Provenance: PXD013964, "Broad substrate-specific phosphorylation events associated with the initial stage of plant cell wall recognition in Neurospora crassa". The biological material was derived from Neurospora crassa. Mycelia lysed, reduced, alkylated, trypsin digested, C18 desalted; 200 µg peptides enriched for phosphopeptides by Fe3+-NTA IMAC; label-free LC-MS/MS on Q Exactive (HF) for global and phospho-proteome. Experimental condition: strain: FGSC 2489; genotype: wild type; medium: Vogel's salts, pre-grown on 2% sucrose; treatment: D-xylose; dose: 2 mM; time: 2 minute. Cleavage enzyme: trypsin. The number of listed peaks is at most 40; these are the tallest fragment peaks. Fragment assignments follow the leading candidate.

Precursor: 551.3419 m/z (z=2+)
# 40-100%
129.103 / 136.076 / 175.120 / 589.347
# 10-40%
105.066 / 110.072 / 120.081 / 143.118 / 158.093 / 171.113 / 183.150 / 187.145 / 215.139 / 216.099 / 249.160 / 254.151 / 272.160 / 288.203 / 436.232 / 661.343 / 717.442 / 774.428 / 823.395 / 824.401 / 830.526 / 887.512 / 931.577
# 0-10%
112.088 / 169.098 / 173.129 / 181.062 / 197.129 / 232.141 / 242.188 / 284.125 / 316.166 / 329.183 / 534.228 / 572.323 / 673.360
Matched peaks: 175.120 [y1 +R]; 589.347 [y5]; 717.442 [y6 +K]; 830.526 [y7 +L]; 931.577 [y8 +T]; 171.113 [b2 +VA]; 272.160 [b3 +T]; 158.093 [y1-NH3]; 572.323 [y5-NH3]; 254.151 [b3-H2O]; 143.118 [a2]; 169.098 [int PA]; 187.145 [int TL-CO]; 197.129 [int TL-H2O]; 215.139 [int TL]; 242.188 [int LK]; 316.166 [int PAF]; 112.088 [imm. R-NH3]; 120.081 [imm. F]
Top candidate: VATLKPAFVR
Conf.: 0.99
PTMs: none | Molecular formula: C52H88N14O12 | Calculated monoisotopic mass: 1100.6706 Da | Precursor mass error: -1.2 ppm | Matched intensity: 50% | Backbone bonds with an ion: 5 of 9 | Taxon: Neurospora crassa | Precursor neutral mass: 1100.669 Da